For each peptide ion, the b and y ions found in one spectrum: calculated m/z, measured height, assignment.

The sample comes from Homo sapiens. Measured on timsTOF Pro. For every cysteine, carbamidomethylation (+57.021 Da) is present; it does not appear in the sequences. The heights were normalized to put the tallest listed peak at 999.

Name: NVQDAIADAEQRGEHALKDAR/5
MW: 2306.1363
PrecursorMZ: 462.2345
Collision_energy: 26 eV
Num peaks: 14
246.16 471 y2+
342.18 413 b3+
361.18 769 y3+
457.20 930 b4+
489.28 999 y4+
528.24 178 b5+
602.36 333 y5+
640.84 442 y11++
673.40 304 y6+
712.36 321 b7+
740.88 568 y13++
798.40 494 y14++
810.46 304 y7+
833.92 448 y15++

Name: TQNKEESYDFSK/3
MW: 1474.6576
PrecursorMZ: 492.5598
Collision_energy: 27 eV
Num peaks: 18
234.14 618 y2+
344.16 409 b3+
365.67 742 b6++
381.21 736 y3+
472.25 437 b4+
496.24 666 y4+
566.76 999 y9++
601.29 347 b5+
623.78 569 y10++
659.30 139 y5+
687.81 763 y11++
746.34 715 y6+
817.37 305 b7+
875.38 541 y7+
1004.42 548 y8+
1095.46 257 b9+
1132.52 437 y9+
1242.53 437 b10+

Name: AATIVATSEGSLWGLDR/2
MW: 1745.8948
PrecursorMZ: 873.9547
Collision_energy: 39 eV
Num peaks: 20
244.13 505 b3+
290.15 741 y2+
357.21 999 b4+
403.23 337 y3+
456.28 415 b5+
460.25 326 y4+
527.32 466 b6+
628.37 365 b7+
646.33 241 y5+
759.41 600 y6+
844.44 359 b9+
846.45 298 y7+
901.46 286 b10+
903.47 494 y8+
988.49 236 b11+
1032.51 180 y9+
1119.54 544 y10+
1220.59 51 y11+
1291.63 314 y12+
1390.70 668 y13+

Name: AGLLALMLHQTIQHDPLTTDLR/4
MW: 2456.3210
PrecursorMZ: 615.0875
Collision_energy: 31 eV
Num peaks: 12
242.15 893 b3+
288.20 981 y2+
355.23 345 b4+
605.33 999 y5+
705.37 592 y12++
718.41 380 y6+
769.40 486 y13++
815.46 778 y7+
837.93 513 y14++
894.47 521 y15++
930.49 292 y8+
1195.61 407 y10+

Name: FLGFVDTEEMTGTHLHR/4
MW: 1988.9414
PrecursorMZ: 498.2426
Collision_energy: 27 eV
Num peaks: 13
318.18 981 b3+
360.70 426 y6++
411.22 999 y7++
425.26 130 y3+
465.25 461 b4+
476.74 650 y8++
541.26 591 y9++
562.32 615 y4+
564.32 390 b5+
663.37 703 y5+
720.39 420 y6+
821.44 550 y7+
952.48 597 y8+

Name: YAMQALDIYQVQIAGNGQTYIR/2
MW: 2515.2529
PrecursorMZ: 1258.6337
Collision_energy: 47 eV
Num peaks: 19
451.27 556 y3+
494.21 979 b4+
552.31 711 y4+
565.24 979 b5+
678.33 999 b6+
680.37 762 y5+
737.39 855 y6+
793.35 741 b7+
851.44 628 y7+
906.44 330 b8+
908.46 546 y8+
979.50 608 y9+
1069.50 494 b9+
1092.58 319 y10+
1197.56 268 b10+
1220.64 855 y11+
1296.63 474 b11+
1319.71 433 y12+
1610.83 453 y14+

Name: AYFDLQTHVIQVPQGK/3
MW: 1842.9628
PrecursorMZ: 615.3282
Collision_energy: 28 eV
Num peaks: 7
235.11 999 b2+
429.25 868 y4+
553.82 681 y10++
769.46 430 y7+
805.44 700 y14++
868.53 215 y8+
1106.63 541 y10+

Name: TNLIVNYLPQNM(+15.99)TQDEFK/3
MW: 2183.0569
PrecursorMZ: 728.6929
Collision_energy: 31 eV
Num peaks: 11
329.18 303 b3+
442.27 74 b4+
541.33 496 b5+
627.28 999 y10++
765.35 503 y12++
818.44 577 b7+
822.37 496 y13++
871.91 444 y14++
928.45 192 y15++
931.52 74 b8+
984.99 466 y16++

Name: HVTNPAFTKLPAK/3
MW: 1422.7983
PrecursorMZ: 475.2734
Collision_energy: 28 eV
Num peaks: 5
237.13 739 b2+
315.20 999 y3+
452.23 756 b4+
620.32 573 b6+
804.50 825 y7+

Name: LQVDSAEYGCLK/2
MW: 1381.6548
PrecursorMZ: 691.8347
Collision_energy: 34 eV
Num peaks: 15
242.15 954 b2+
260.20 718 y2+
341.22 790 b3+
420.23 618 y3+
456.25 999 b4+
477.25 599 y4+
614.31 554 b6+
640.31 763 y5+
743.36 854 b7+
769.35 500 y6+
840.39 381 y7+
906.42 781 b8+
927.42 300 y8+
1042.45 645 y9+
1141.52 672 y10+

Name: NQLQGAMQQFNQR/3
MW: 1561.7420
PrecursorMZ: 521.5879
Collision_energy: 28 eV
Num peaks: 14
356.19 427 b3+
410.71 543 y6++
417.22 243 y3+
476.23 525 y7++
484.25 491 b4+
540.26 479 y9++
541.27 75 b5+
564.29 999 y4+
612.31 687 b6+
692.35 595 y5+
743.35 335 b7+
820.41 300 y6+
871.41 306 b8+
951.45 497 y7+

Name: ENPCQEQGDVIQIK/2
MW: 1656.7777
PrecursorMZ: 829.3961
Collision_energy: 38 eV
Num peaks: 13
260.20 999 y2+
388.26 637 y3+
501.18 451 b4+
501.34 177 y4+
600.41 477 y5+
629.23 530 b5+
715.43 628 y6+
758.28 336 b6+
772.46 566 y7+
900.51 460 y8+
1029.56 619 y9+
1058.38 106 b9+
1398.60 80 b12+

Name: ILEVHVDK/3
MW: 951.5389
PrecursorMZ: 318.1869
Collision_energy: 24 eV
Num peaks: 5
262.14 999 y2+
361.21 469 y3+
498.27 462 y4+
597.34 439 y5+
726.38 931 y6+